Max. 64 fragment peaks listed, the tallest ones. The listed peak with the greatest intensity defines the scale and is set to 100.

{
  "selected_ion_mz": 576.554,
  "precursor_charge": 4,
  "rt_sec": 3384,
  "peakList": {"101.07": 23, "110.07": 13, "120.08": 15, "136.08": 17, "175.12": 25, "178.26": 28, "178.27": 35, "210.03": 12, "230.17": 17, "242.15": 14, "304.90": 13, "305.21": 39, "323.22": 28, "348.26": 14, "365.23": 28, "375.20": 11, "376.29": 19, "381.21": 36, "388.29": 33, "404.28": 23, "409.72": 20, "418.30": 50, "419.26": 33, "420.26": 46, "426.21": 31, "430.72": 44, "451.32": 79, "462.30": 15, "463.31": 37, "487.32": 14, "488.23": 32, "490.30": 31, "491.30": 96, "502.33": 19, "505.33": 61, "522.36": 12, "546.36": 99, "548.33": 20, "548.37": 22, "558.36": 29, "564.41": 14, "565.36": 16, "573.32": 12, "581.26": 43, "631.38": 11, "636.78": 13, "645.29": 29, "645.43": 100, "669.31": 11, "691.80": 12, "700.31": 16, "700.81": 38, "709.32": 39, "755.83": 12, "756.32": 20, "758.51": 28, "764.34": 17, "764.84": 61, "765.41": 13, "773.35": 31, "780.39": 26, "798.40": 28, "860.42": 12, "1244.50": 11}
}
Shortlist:
* (tmtpro)-IQVLQQQADDAEERAER, 0.99
PTMs: a TMTpro tag on the N-terminus
Elemental formula: C89[13C]7H160N28[15N]2O35
Theoretical neutral mass: 2302.1838 Da
Intensity explained: 41%
Backbone bonds with an ion: 11 of 16
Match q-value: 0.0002
Neutral mass: 2302.187 Da
Stretches of unproven order: A8-D9, A11-R14, A15-E16
Fragment matches:
- y1, 175.12
- y3, 375.20
- y7, 860.42
- y7 2+, 430.72
- y8 2+, 488.23
- y10 2+, 581.26
- y11 2+, 645.29
- y12 2+, 709.32
- y13 2+, 773.35
- b1, 418.30
- b2, 546.36
- b3, 645.43
- b4, 758.51
- y11-NH3 2+, 636.78
- y12-H2O 2+, 700.31
- y12-NH3 2+, 700.81
- y13-H2O 2+, 764.34
- y13-NH3 2+, 764.84
- Q immonium, 101.07
- cleaved tag, 305.21

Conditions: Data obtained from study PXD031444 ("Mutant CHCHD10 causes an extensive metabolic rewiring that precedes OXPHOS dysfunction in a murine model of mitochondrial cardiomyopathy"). The sample derives from Mus musculus. Protease: trypsin. Tandem mass spectra were obtained on Orbitrap Fusion Lumos by means of HCD fragmentation.